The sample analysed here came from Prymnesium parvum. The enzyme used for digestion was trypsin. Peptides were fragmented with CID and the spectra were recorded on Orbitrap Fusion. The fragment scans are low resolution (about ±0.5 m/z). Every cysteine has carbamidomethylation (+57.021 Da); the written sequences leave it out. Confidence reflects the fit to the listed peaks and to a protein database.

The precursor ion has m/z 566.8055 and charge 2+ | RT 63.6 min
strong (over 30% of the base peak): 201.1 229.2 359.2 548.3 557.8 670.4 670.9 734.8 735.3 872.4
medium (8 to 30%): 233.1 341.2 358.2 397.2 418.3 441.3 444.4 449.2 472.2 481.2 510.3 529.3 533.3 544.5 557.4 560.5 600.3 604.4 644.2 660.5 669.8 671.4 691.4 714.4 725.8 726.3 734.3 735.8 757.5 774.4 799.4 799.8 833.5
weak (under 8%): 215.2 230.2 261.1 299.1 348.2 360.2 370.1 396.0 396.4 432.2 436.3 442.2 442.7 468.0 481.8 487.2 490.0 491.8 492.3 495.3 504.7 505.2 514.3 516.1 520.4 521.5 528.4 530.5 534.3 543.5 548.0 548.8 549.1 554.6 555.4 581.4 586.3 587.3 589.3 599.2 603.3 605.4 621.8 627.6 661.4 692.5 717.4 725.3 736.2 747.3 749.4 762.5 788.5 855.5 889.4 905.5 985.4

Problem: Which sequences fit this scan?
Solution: LFSANAGLPSR
Confidence in the match: confident
Not ruled out: none

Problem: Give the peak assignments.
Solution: 341.2 = y3-H2O | 348.2 = b3 | 359.2 = y3 | 360.2 = y3 13C | 472.2 = y4 | 510.3 = y10++ | 529.3 = y5 | 530.5 = y5 13C | 533.3 = b5 | 534.3 = b5 13C | 557.8 = prec-H2O++ | 586.3 = b6-H2O | 600.3 = y6 | 604.4 = b6 | 605.4 = b6 13C | 644.2 = b7-NH3 | 661.4 = b7 | 714.4 = y7 | 757.5 = b8-NH3 | 774.4 = b8 | 855.5 = y9-NH3 | 872.4 = y9